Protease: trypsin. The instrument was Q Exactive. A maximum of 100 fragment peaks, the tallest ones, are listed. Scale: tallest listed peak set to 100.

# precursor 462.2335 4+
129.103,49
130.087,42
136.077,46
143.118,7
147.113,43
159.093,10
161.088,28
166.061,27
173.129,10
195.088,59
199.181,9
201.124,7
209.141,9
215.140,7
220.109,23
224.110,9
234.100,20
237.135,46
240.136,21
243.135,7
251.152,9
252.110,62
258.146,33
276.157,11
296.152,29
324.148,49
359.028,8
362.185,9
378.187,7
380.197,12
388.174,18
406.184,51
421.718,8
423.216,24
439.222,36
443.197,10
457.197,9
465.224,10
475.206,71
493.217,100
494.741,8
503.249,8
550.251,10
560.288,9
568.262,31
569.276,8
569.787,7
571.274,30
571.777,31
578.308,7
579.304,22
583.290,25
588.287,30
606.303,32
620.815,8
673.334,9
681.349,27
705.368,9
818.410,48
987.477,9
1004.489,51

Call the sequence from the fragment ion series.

The precursor m/z of 462.2335 at charge 4+ translates to a neutral mass of 1844.905 Da.

The y-ion series, read from the C-terminus, with a start of 19.018 (water plus a proton):
y1 147.113: +128.095 = K
y2 276.157: +129.044 = E
y3 439.222: +163.065 = Y
y4 568.262: +129.040 = E
y5 681.349: +113.087 = L/I
y6 818.410: +137.061 = H
y7 1004.489: +186.079 = W
The gap from the last y ion to the whole peptide (MH+) is 841.42, which corresponds to a gap of unknown composition

b series | from N-terminus | start H+ (1.007):
b2 195.088: +194.081 = a mass that would fit G + H
b3 252.110: +57.022 = G
b5 406.184: +154.074 = a mass that would fit G + P
b6 493.217: +87.033 = S
b7 606.303: +113.086 = L/I
b8 705.368: +99.065 = V

Given the precursor mass, the b ion at 705.368 and the y ion at 1004.489 break bonds that are 137.06 apart: H

Putting the steps together: [gap 194.081]G[gap 154.074]SLVHWHLEYEK. This is not a full sequence. L = Leu or Ile.

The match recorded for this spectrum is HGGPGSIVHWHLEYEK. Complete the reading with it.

194.081 = HG (calculated 194.080)
154.074 = PG (calculated 154.074)
Total: 1844.896 Da calculated, 1844.905 Da from the precursor.

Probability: 0.99
Annotation: 129.10 -> y1-H2O; 130.09 -> y1-NH3; 136.08 -> Imm-Y; 147.11 -> y1; 159.09 -> Imm-W; 173.13 -> internal SI-CO; 195.09 -> b2; 201.12 -> internal SI; 209.14 -> internal VH-CO; 215.14 -> internal LE-CO; 234.10 -> b3-H2O; 237.14 -> internal VH; 243.14 -> internal LE; 251.15 -> internal HL; 252.11 -> b3; 258.15 -> y2-H2O; 276.16 -> y2; 296.15 -> internal HW-CO; 324.15 -> internal HW; 362.19 -> internal HLE-H2O; 378.19 -> a5; 380.20 -> internal HLE; 388.17 -> b5-H2O; 406.18 -> b5; 421.72 -> b9²⁺; 423.22 -> internal VHW; 439.22 -> y3; 465.22 -> a6; 475.21 -> b6-H2O; 493.22 -> b6; 550.25 -> y4-H2O; 568.26 -> y4; 571.27 -> y8²⁺; 571.78 -> y8²⁺+i; 578.31 -> a7; 583.29 -> b11²⁺; 588.29 -> b7-H2O; 606.30 -> b7; 620.82 -> y9²⁺; 681.35 -> y5; 705.37 -> b8; 818.41 -> y6; 1004.49 -> y7